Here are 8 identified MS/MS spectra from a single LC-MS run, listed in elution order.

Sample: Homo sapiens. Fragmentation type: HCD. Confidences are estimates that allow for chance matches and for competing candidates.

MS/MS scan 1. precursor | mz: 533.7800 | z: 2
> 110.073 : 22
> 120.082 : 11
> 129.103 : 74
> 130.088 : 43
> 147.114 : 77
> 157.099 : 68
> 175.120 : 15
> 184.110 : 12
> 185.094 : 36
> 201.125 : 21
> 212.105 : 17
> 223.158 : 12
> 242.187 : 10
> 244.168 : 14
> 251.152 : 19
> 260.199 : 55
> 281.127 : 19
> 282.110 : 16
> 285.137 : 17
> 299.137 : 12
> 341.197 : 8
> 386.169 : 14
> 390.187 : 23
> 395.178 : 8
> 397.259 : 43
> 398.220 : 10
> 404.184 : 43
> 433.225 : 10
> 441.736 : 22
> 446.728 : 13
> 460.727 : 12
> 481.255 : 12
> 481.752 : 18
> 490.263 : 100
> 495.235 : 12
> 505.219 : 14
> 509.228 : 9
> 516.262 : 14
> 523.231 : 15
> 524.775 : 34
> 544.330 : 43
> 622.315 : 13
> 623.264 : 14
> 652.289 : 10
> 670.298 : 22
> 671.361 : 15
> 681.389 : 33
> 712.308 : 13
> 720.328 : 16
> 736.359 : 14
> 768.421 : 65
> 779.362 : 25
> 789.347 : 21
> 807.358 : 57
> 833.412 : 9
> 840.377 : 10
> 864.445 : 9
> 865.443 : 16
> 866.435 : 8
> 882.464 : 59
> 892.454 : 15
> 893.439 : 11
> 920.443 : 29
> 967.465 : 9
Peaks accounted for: y_1 +K (147.114) | y_2 +I (260.199) | y_3 +H (397.259) | y_4 +F (544.330) | y_5 +H (681.389) | y_5 2+ (341.197) | y_6 +S (768.421) | y_7 +N (882.464) | y_7 2+ (441.736) | y_8 2+ +P (490.263) | b_2 +SP (185.094) | b_3 +N (299.137) | b_4 +S (386.169) | b_5 +H (523.231) | b_6 +F (670.298) | b_7 +H (807.358) | b_7 2+ (404.184) | b_8 +I (920.443) | b_8 2+ (460.727) | y_1-H2O (129.103) | y_1-NH3 (130.088) | y_2-H2O (242.187) | y_7-NH3 (865.443) | y_7-NH3 2+ (433.225) | y_8-H2O 2+ (481.255) | y_8-NH3 2+ (481.752) | b_3-H2O (281.127) | b_3-NH3 (282.110) | b_5-H2O (505.219) | b_6-H2O (652.289) | b_7-H2O (789.347) | b_7-H2O 2+ (395.178) | a_2 (157.099) | a_5 (495.235) | a_7 (779.362) | a_8 (892.454) | precursor-H2O 2+ (524.775) | int PN-CO (184.110) | int PN (212.105) | int HI-CO (223.158) | int HI (251.152) | int HF (285.137) | int FHI (398.220) | int SHFH (509.228) | int PNSHFH (720.328) | Imm-H (110.073) | Imm-F (120.082)
What it could be:
- SPNSHFHIK | 99%
Molecular formula: C48H71N15O13; Mass error: +9.2 ppm; Protein: Protocadherin beta-11 (PCDHB11, Q9Y5F2); Location: 173-181; Order taken from the database: none

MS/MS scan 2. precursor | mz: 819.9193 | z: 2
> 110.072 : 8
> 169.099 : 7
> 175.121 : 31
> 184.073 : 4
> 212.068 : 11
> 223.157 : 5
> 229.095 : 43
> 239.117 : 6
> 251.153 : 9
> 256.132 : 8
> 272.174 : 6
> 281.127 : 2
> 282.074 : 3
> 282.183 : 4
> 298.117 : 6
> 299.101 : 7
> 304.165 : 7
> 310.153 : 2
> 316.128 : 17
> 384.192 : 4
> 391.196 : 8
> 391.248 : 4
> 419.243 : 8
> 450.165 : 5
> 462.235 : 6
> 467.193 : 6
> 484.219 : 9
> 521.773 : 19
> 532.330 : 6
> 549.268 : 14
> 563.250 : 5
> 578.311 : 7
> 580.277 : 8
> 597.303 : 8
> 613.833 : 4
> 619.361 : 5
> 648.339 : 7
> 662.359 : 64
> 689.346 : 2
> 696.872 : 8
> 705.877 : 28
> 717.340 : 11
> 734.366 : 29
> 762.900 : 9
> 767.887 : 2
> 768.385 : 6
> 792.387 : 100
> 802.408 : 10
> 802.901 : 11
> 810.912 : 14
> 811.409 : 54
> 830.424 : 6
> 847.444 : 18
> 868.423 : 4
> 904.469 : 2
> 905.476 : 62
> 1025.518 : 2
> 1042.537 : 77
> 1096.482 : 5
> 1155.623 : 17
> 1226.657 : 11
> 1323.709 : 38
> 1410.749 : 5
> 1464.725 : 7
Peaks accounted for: y_1 +R (175.121) | y_3 +TD (391.196) | y_4 +A (462.235) | y_5 +S (549.268) | y_6 +V (648.339) | y_8 +GS (792.387) | y_9 +I (905.476) | y_10 +H (1042.537) | y_10 2+ (521.773) | y_11 +L (1155.623) | y_11 2+ (578.311) | y_12 +A (1226.657) | y_12 2+ (613.833) | y_13 +P (1323.709) | y_13 2+ (662.359) | y_14 +S (1410.749) | y_14 2+ (705.877) | y_15 2+ +N (762.900) | b_2 +NN (229.095) | b_3 +S (316.128) | b_5 +PA (484.219) | b_6 +L (597.303) | b_7 +H (734.366) | b_8 +I (847.444) | b_9 +G (904.469) | b_15 (1464.725) | y_10-NH3 (1025.518) | y_14-H2O 2+ (696.872) | b_2-NH3 (212.068) | b_3-H2O (298.117) | b_3-NH3 (299.101) | b_5-NH3 (467.193) | b_6-NH3 (580.277) | b_7-NH3 (717.340) | b_8-NH3 (830.424) | precursor-H2O 2+ (810.912) | precursor-NH3 2+ (811.409) | int PA (169.099) | int LH-CO (223.157) | int LH (251.153) | int SPA (256.132) | int PAL (282.183) | int PALH (419.243) | int PALHI (532.330) | Imm-H (110.072)
What it could be:
- NNSPALHIGSVSATDR | 99%
Molecular formula: C67H111N23O25; Mass error: +7.3 ppm; Order taken from the database: T14-D15

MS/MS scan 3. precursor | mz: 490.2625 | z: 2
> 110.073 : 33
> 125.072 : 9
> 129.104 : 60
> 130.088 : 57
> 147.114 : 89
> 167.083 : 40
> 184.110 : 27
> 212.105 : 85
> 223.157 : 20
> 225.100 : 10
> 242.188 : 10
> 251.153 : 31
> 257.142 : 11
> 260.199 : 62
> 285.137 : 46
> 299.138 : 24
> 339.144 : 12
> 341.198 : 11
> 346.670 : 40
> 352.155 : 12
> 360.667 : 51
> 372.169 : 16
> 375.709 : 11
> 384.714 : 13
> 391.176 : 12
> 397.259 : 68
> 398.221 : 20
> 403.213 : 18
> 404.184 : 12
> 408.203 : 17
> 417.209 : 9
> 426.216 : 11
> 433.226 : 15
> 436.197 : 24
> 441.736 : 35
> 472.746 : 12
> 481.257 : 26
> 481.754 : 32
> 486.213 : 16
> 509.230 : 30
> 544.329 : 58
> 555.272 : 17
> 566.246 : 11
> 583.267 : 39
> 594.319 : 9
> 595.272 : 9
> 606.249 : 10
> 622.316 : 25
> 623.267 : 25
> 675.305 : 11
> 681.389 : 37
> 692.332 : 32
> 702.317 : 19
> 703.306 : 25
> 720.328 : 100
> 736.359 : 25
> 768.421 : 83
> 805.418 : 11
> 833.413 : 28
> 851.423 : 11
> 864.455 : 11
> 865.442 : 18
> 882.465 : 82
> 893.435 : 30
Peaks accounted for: y_1 +K (147.114) | y_2 +I (260.199) | y_3 +H (397.259) | y_4 +F (544.329) | y_5 +H (681.389) | y_5 2+ (341.198) | y_6 +S (768.421) | y_6 2+ (384.714) | y_7 +N (882.465) | y_7 2+ (441.736) | b_2 +PN (212.105) | b_3 +S (299.138) | b_4 +H (436.197) | b_5 +F (583.267) | b_6 +H (720.328) | b_6 2+ (360.667) | b_7 +I (833.413) | b_7 2+ (417.209) | y_1-H2O (129.104) | y_1-NH3 (130.088) | y_2-H2O (242.188) | y_6-H2O 2+ (375.709) | y_7-H2O (864.455) | y_7-NH3 (865.442) | y_7-NH3 2+ (433.226) | b_5-NH3 (566.246) | b_6-H2O (702.317) | b_6-NH3 (703.306) | b_6-NH3 2+ (352.155) | b_7-H2O 2+ (408.203) | a_2 (184.110) | a_5 (555.272) | a_6 (692.332) | a_7 (805.418) | precursor-H2O 2+ (481.257) | precursor-NH3 2+ (481.754) | int HI-CO (223.157) | int SH (225.100) | int HI (251.153) | int HF-CO (257.142) | int HF (285.137) | int NSH (339.144) | int SHF (372.169) | int FHI (398.221) | int NSHF (486.213) | int SHFH (509.230) | Imm-H (110.073)
What it could be:
- PNSHFHIK | 99%
Molecular formula: C45H66N14O11; Mass error: +7.0 ppm; Protein: Protocadherin beta-11 (PCDHB11, Q9Y5F2); Location: 174-181; Order taken from the database: none

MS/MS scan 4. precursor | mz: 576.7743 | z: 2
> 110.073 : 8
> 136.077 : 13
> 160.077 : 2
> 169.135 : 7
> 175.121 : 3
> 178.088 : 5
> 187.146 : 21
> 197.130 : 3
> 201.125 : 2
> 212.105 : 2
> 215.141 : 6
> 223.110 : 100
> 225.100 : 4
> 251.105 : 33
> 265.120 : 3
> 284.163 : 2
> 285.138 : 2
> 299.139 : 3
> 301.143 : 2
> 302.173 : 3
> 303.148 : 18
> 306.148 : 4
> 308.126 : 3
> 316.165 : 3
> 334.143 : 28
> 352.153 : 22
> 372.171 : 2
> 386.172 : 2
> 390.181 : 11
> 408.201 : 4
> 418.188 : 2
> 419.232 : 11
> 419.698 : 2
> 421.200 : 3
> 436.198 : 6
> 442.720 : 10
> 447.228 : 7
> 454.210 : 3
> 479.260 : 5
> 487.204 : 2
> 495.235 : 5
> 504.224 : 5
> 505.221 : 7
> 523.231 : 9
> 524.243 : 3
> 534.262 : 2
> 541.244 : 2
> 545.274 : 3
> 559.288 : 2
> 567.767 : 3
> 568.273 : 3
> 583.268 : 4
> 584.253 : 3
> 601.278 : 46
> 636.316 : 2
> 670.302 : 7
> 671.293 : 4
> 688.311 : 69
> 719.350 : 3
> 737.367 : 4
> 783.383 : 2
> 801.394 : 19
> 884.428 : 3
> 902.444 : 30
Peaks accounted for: y_2 +HF (303.148) | y_3 +S (390.181) | y_4 +N (504.224) | y_5 +P (601.278) | y_5 2+ (301.143) | y_6 +S (688.311) | y_7 +I (801.394) | y_8 +T (902.444) | b_2 +SY (251.105) | b_3 +T (352.153) | y_2-H2O (285.138) | y_3-H2O (372.171) | y_5-H2O (583.268) | y_5-NH3 (584.253) | y_6-H2O (670.302) | y_7-H2O (783.383) | y_8-H2O (884.428) | y_8-H2O 2+ (442.720) | b_3-H2O (334.143) | b_4-H2O (447.228) | b_5-H2O (534.262) | a_2 (223.110) | precursor-H2O 2+ (567.767) | int TI-CO (187.146) | int TI-H2O (197.130) | int IS (201.125) | int PN (212.105) | int TI (215.141) | int SH (225.100) | int YT (265.120) | int TIS-H2O (284.163) | int SPN (299.139) | int TIS (302.173) | int SPNS (386.172) | int PNSH (436.198) | Imm-H (110.073) | Imm-Y (136.077) | precursor-H2O 2+ iso1 (568.273)
What it could be:
- SYTISPNSHF | 99%
Molecular formula: C52H73N13O17; Mass error: +8.1 ppm; Protein: Protocadherin beta-11 (PCDHB11, Q9Y5F2); Location: 169-178; Order taken from the database: S1-Y2, H9-F10

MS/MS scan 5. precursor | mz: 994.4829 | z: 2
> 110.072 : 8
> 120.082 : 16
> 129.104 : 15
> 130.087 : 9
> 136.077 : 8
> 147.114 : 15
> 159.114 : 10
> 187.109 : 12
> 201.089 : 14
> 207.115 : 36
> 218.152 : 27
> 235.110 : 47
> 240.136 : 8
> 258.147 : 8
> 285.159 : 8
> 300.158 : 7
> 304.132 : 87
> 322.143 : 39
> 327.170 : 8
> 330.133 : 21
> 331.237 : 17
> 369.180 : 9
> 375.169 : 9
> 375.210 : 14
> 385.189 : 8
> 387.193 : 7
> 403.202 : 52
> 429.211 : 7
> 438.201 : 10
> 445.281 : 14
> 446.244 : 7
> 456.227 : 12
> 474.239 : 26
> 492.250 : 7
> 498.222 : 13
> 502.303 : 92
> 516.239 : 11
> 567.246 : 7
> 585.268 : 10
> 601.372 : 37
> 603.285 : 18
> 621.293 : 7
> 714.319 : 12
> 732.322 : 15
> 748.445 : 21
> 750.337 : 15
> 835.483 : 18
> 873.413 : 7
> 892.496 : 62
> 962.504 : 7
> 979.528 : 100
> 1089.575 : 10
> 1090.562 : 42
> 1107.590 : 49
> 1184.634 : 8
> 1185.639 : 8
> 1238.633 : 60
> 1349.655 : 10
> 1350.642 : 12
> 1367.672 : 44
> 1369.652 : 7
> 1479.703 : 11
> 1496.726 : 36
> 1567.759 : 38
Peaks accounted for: y_1 +K (147.114) | y_2 +A (218.152) | y_3 +L (331.237) | y_4 +N (445.281) | y_5 +G (502.303) | y_6 +V (601.372) | y_7 +F (748.445) | y_8 +S (835.483) | y_9 +G (892.496) | y_10 +S (979.528) | y_11 +Q (1107.590) | y_12 +M (1238.633) | y_13 +E (1367.672) | y_14 +E (1496.726) | y_15 +A (1567.759) | b_2 +SF (235.110) | b_3 +S (322.143) | b_5 +VA (492.250) | b_6 +E (621.293) | b_7 +E (750.337) | y_1-H2O (129.104) | y_1-NH3 (130.087) | y_10-NH3 (962.504) | y_11-H2O (1089.575) | y_11-NH3 (1090.562) | y_13-H2O (1349.655) | y_13-NH3 (1350.642) | y_14-NH3 (1479.703) | b_3-H2O (304.132) | b_4-H2O (403.202) | b_5-H2O (474.239) | b_6-H2O (603.285) | b_7-H2O (732.322) | a_2 (207.115) | int SV-CO (159.114) | int SV (187.109) | int AE (201.089) | int SVA-H2O (240.136) | int SVA (258.147) | int GNL (285.159) | int VAE (300.158) | int AEE (330.133) | int SVAE (387.193) | Imm-F (120.082)
What it could be:
- SFSVAEEMQSGSFVGNLAK | 99%
Molecular formula: C86H134N22O30S; Mass error: +7.8 ppm; Protein: Protocadherin beta-11 (PCDHB11, Q9Y5F2); Location: 32-50; Order taken from the database: S1-F2

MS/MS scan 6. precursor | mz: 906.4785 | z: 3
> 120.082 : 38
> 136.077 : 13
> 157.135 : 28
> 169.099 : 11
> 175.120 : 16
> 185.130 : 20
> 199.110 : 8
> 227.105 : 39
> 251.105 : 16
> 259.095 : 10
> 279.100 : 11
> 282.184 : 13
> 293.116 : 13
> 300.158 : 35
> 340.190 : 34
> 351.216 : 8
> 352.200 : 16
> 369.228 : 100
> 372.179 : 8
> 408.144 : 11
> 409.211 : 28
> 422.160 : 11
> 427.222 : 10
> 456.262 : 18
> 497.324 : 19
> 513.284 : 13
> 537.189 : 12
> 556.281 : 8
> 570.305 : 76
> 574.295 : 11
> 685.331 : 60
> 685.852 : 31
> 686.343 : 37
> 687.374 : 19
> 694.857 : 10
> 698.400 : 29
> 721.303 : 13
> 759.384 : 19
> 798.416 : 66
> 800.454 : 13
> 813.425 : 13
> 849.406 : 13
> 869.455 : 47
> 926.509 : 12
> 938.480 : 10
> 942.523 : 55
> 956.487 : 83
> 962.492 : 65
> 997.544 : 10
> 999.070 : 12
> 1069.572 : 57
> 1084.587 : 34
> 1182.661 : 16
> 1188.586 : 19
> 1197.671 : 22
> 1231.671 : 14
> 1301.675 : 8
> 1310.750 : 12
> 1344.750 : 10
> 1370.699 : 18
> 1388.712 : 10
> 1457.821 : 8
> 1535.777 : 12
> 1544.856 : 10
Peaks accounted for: y_1 +R (175.120) | y_3 +PP (369.228) | y_4 +S (456.262) | y_5 +G (513.284) | y_6 +G (570.305) | y_7 +D (685.331) | y_8 +L (798.416) | y_9 +A (869.455) | y_10 +S (956.487) | y_11 +L (1069.572) | y_12 +I (1182.661) | b_7 (849.406) | b_8 +L (962.492) | b_10 +PE (1188.586) | b_11 +L (1301.675) | b_12 +S (1388.712) | b_12 2+ (694.857) | b_13 +F (1535.777) | y_3-H2O (351.216) | y_3-NH3 (352.200) | y_10-H2O (938.480) | y_18-NH3 2+ (926.509) | b_5-NH3 (574.295) | b_12-H2O (1370.699) | b_12-H2O 2+ (685.852) | b_12-NH3 2+ (686.343) | b_13-H2O 2+ (759.384) | int AL-CO (157.135) | int AL (185.130) | int PE-CO (199.110) | int PE (227.105) | int DY-CO (251.105) | int EE (259.095) | int DY (279.100) | int YE (293.116) | int ALD (300.158) | int ELP (340.190) | int EEL (372.179) | int DYE (408.144) | int YEE (422.160) | int PELS (427.222) | int DYEE (537.189) | int PELSFI (687.374) | Imm-F (120.082) | Imm-Y (136.077)
What it could be:
- KALDYEELPELSFILSALDGGSPPR | 99%
Molecular formula: C123H193N29O40; Mass error: +6.5 ppm; Protein: Protocadherin beta-11 (PCDHB11, Q9Y5F2); Location: 198-222; Order taken from the database: K1-E7, P9-E10

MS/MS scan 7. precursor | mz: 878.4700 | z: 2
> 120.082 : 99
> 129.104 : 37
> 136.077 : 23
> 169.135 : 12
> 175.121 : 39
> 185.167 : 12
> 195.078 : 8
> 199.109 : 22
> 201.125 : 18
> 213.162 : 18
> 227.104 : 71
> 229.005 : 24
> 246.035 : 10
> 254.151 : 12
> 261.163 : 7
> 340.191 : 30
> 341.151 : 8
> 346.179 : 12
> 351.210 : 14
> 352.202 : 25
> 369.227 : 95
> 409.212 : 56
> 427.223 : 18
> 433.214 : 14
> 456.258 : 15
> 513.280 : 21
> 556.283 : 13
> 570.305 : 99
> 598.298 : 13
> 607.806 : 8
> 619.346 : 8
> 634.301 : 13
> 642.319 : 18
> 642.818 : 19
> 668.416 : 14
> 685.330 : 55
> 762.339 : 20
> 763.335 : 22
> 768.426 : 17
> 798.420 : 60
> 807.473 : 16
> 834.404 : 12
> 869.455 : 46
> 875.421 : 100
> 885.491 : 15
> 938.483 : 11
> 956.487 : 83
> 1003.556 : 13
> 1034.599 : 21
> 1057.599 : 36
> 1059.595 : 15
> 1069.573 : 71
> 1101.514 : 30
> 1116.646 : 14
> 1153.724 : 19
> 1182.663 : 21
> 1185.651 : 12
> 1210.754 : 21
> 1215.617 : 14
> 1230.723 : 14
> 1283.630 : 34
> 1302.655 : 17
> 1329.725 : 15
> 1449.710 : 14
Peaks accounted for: y_1 +R (175.121) | y_3 +PP (369.227) | y_4 +S (456.258) | y_5 +G (513.280) | y_6 +G (570.305) | y_7 +D (685.330) | y_8 +L (798.420) | y_9 +A (869.455) | y_10 +S (956.487) | y_11 +L (1069.573) | y_12 +I (1182.663) | y_13 +F (1329.725) | b_2 +PE (227.104) | b_3 +L (340.191) | b_4 +S (427.223) | y_3-NH3 (352.202) | y_10-H2O (938.483) | b_4-H2O (409.212) | b_5-H2O (556.283) | a_2 (199.109) | int LS (201.125) | int FI (261.163) | Imm-F (120.082)
What it could be:
- PELSFILSALDGGSPPR | 99%
Molecular formula: C79H126N20O25; Mass error: +2.9 ppm; Protein: Protocadherin beta-11 (PCDHB11, Q9Y5F2); Location: 206-222; Order taken from the database: P1-E2

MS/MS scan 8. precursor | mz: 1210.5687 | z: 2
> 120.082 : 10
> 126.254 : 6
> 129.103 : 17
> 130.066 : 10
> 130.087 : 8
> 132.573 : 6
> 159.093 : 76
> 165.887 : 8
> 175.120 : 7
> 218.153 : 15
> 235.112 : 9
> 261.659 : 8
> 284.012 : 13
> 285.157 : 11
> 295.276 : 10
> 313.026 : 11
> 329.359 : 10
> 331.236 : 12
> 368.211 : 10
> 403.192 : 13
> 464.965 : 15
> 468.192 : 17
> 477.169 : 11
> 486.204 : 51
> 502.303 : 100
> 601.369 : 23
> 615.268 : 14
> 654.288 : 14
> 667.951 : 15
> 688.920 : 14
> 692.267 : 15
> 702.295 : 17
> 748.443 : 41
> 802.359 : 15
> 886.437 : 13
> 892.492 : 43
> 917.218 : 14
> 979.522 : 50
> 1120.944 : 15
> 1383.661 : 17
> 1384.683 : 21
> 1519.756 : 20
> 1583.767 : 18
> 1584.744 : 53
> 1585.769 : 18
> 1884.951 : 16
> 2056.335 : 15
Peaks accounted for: y_2 +AK (218.153) | y_3 +L (331.236) | y_5 +GN (502.303) | y_6 +V (601.369) | y_7 +F (748.443) | y_9 +GS (892.492) | y_10 +S (979.522) | y_13 +EM(+15.99)Q (1383.661) | y_15 +AE (1583.767) | y_1-H2O (129.103) | y_1-NH3 (130.087) | y_15-CH4SO (1519.756) | b_4-H2O (486.204) | int SF (235.112) | int GNL (285.157) | int AEEM(+15.99) (477.169) | Imm-F (120.082) | Imm-W (159.093)
What it could be:
- ETWSFSVAEEM(+15.99)QSGSFVGNLAK | 90%
Molecular formula: C106H158N26O37S; Mass error: +9.4 ppm; Protein: Protocadherin beta-11 (PCDHB11, Q9Y5F2); Location: 29-50; Order taken from the database: E1-V7, A8-E9, E10-Q12, G14-S15, G18-N19, A21-K22